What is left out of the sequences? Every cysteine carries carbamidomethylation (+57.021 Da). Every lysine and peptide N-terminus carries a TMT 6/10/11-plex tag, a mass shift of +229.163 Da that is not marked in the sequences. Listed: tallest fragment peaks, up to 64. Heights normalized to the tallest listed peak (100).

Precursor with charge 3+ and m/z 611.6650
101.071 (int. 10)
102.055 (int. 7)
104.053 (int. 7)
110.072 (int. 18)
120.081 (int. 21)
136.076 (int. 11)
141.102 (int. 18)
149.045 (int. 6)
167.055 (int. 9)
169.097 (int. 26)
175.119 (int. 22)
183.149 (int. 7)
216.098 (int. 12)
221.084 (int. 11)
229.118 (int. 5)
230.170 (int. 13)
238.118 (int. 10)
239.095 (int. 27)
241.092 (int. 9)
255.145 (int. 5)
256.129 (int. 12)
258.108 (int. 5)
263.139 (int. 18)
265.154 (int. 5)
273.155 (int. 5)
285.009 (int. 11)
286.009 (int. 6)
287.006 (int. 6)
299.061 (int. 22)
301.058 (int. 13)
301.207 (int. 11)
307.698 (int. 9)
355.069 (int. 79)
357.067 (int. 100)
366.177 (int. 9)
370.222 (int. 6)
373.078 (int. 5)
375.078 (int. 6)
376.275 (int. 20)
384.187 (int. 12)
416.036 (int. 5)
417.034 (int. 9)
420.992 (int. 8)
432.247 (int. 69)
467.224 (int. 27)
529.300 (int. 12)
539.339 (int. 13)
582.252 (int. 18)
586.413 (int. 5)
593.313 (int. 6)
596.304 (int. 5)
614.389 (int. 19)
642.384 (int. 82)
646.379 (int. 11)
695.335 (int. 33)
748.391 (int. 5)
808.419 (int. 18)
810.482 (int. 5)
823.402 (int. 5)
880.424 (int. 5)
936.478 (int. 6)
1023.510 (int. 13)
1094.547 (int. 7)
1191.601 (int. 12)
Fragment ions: {"101.071": "Q immonium", "102.055": "E immonium", "104.053": "M immonium", "136.076": "Y immonium", "175.119": "y1", "230.170": "whole tag", "238.118": "internal-PAS-18", "256.129": "internal-PAS", "301.207": "b1", "384.187": "internal-PASQ", "432.247": "b2", "467.224": "y3", "529.300": "b3", "582.252": "y4", "596.304": "y10^2", "614.389": "a4", "642.384": "b4", "695.335": "y5", "808.419": "y6", "936.478": "y7", "1023.510": "y8", "1094.547": "y9", "1191.601": "y10"}
Peptide candidates:
- AMPIPASQILDYER [secure, 99%]
Modified residues: only the fixed ones; Elemental formula: C79[13C]4H134N19[15N]O24S; Monoisotopic mass: 1831.9705 Da; Explained intensity: 43%; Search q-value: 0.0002; From protein: Epoxyqueuosine reductase (DQK91_09475, A0A6P1ZHM7); Species: Oceanidesulfovibrio marinus; Measured neutral mass: 1831.973 Da; Residues the ladder does not order: Y12-E13

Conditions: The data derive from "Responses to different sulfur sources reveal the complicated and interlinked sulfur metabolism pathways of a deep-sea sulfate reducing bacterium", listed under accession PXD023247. The sample was obtained from Oceanidesulfovibrio marinus. Experimental condition: run type: fraction series; strain: CS1; material: cells. Peptides were generated by digestion with trypsin. For these measurements the instrument was Q Exactive Plus and fragmentation was done by HCD.